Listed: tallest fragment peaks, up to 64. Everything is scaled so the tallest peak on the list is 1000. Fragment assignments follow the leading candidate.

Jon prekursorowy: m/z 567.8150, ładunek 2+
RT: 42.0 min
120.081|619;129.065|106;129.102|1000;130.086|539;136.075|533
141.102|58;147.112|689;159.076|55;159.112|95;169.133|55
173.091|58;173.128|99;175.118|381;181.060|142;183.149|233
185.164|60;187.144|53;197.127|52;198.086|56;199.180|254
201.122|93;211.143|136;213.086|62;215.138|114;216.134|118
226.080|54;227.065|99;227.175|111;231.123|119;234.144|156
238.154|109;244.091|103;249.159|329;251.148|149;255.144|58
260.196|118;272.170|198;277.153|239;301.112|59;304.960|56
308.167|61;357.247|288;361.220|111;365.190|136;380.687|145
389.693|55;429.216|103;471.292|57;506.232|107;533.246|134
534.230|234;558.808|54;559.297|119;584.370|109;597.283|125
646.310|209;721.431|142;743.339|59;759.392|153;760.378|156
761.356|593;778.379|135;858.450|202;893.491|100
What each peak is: y1 +K at 147.112, y2 +L at 260.196, y3 +P at 357.247, y4 +N at 471.292, y5 +L at 584.370, y6 +H at 721.431, y6^2+ at 361.220, b2 +QD at 244.091, b3 +G at 301.112, b7 at 778.379, b7^2+ at 389.693, y1-H2O at 129.102, y1-NH3 at 130.086, b2-H2O at 226.080, b2-NH3 at 227.065, b5-H2O at 533.246, b5-NH3 at 534.230, b7-H2O at 760.378, b7-NH3 at 761.356, b7-H2O^2+ at 380.687, b8-H2O^2+ at 429.216, precursor-H2O^2+ at 558.808, precursor-NH3^2+ at 559.297, int(HLN) at 365.190
Candidate peptides:
1) QDGLHLNPLK [confident]
Modifications: none
Chemical formula: C50H83N15O15
Precursor error: -3.4 ppm
Matched intensity: 47%
Backbone bonds with an ion: 8 of 9
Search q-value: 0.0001
Protein: Protein CMSS1 (Cmss1, Q9CZT6)
Location: 219-228
Measured neutral mass: 1133.615 Da

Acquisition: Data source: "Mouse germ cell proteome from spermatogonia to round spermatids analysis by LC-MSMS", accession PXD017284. The origin of the sample is Mus musculus. Conditions of this sample: material: male germ cells; fraction: fraction 3. Digestion protease: trypsin. Spectra were acquired by HCD fragmentation; the instrument was Q Exactive HF.